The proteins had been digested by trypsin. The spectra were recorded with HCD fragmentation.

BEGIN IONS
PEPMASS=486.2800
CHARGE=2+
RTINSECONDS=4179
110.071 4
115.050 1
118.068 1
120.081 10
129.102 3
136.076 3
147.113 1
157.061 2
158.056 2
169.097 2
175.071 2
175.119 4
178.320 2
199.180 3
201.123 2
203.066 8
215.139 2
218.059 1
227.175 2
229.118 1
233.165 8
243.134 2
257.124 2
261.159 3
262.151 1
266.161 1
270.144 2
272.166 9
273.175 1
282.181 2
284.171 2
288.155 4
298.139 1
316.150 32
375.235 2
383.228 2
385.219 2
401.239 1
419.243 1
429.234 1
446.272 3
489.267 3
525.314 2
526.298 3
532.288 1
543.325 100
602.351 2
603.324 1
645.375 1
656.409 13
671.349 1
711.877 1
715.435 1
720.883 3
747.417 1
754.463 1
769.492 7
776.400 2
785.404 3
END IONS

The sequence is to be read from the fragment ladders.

The precursor's neutral mass is 970.545 Da, given m/z 486.2800 and charge 2+.

The y-ion series, read from the C-terminus, with a start of 19.018 (water plus a proton):
y1 175.119: +156.101 = R
y2 262.151: +87.032 = S
y3 375.235: +113.084 = L/I
y4 446.272: +71.037 = A
y5 543.325: +97.053 = P
y6 656.409: +113.084 = L/I
y7 769.492: +113.083 = L/I
Delta mass, final y ion to intact peptide (MH+): 202.06 = a gap that may be A + M, or D + S (this step gives no order)

b ladder as read from the N-terminus, with a proton (1.007) as the base:
b2 203.066: +202.059 = a gap that may be A + M, or D + S (this step gives no order)
b3 316.150: +113.084 = L/I
b4 429.234: +113.084 = L/I

That gives [202.059]LLPALSR; these steps do not settle the rest. Read L as L or I.

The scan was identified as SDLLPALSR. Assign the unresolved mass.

202.059 = SD (calculated 202.059)
Its calculated mass is 970.545 Da, and the precursor gives 970.545.

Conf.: very high
Fragment matches: 169.097 is internal-PA; 175.071 is a2; 175.119 is y1; 199.180 is internal-LL-CO; 201.123 is internal-LS; 203.066 is b2; 227.175 is internal-LL; 229.118 is internal-DL; 262.151 is y2; 272.166 is y5^2; 282.181 is internal-LPA; 288.155 is a3; 298.139 is b3-H2O; 316.150 is b3; 375.235 is y3; 401.239 is a4; 429.234 is b4; 446.272 is y4; 525.314 is y5-H2O; 526.298 is y5-NH3; 543.325 is y5; 656.409 is y6; 769.492 is y7